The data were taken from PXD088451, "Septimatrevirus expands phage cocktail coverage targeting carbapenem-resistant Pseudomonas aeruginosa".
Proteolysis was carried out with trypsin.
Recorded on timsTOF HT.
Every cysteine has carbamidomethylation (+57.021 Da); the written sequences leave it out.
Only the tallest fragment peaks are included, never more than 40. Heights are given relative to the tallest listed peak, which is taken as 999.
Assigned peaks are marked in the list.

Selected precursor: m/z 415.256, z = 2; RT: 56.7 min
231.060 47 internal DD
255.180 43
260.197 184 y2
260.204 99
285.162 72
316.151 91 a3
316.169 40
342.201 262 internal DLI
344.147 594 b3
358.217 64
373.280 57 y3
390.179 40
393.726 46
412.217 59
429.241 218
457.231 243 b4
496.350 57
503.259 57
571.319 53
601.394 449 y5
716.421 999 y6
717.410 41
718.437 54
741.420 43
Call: IDDLILK
How sure: strong, 95%
Other candidates: none found
Formula: C38H68N8O12
Monoisotopic mass: 828.4957 Da
Explained intensity: 75%
Measured neutral mass: 828.497 Da